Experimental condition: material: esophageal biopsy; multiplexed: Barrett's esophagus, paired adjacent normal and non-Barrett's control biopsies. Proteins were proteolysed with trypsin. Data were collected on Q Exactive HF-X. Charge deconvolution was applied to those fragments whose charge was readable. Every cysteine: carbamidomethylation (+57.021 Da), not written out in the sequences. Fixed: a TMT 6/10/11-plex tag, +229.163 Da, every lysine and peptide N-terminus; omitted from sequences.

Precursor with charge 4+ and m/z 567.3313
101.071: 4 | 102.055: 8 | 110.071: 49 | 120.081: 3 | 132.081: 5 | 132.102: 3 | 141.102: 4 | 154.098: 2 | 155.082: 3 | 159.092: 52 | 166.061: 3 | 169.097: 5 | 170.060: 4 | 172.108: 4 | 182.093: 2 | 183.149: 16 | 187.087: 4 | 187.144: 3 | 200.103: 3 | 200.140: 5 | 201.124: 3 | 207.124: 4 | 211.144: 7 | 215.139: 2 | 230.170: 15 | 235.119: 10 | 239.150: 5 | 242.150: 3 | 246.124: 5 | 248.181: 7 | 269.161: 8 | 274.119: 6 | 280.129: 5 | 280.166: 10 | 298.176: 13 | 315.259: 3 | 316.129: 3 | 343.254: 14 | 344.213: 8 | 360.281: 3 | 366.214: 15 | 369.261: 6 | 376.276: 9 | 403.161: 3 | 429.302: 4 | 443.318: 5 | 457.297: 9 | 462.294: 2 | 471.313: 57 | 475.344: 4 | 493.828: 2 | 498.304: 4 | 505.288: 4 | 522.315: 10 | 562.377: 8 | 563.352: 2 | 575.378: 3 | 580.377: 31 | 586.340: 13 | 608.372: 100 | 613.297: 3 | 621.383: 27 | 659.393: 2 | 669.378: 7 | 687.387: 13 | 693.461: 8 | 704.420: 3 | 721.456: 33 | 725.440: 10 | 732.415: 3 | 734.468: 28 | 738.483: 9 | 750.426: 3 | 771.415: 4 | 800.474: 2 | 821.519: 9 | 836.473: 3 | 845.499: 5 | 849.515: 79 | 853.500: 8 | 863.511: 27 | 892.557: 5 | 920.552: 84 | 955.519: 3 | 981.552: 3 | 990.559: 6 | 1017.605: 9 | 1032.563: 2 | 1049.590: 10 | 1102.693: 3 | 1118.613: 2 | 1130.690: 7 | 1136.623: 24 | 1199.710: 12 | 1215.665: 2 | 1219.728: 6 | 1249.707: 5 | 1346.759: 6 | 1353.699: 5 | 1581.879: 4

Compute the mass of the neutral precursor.
It is 2265.296 Da, since (m/z − 1.00728) × 4 gives that value.

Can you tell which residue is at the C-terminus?
Leucine or isoleucine [L/I].

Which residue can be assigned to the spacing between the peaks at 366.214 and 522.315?
It works out to 156.101, which fits arginine (R) (residue mass 156.101).

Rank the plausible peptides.
#1 LQHIQAPLSWELVRPHI [0.99]

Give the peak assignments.
Q immonium 101.071, E immonium 102.055, H immonium 110.071, y1 132.102, int AP-CO 141.102, W immonium 159.092, int AP 169.097, int QA-CO 172.108, int PL-CO 183.149, int QA 200.103, int LS 201.124, int PH-CO 207.124, int PL 211.144, whole tag 230.170, int PH 235.119, int IQ 242.150, int SW-CO 246.124, y2 269.161, int SW 274.119, int PLS-H2O 280.166, int PLS 298.176, a1 315.259, int WE 316.129, b1 343.254, y3 366.214, int LVR 369.261, int SWE 403.161, a2 443.318, b2 471.313, int ELVR 498.304, y4-NH3 505.288, y4 522.315, a3 580.377, b3 608.372, int PLSWE 613.297, y5 621.383, a4 693.461, b4 721.456, y6 734.468, a5 821.519, y7-H2O 845.499, b5 849.515, y7 863.511, a6 892.557, b6 920.552, b7 1017.605, y8-NH3 1032.563, y8 1049.590, a8 1102.693, y9-H2O 1118.613, b8 1130.690, y9 1136.623, b9-H2O 1199.710, y10 1249.707, y11 1346.759

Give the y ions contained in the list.
y1, y2, y3, y4, y5, y6, y7, y8, y9, y10 and y11.

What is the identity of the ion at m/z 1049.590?
The identity of the m/z 1049.590 peak is y8: the last 8 residues (WELVRPHI), charge 1+.

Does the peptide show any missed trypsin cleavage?
Zero missed sites.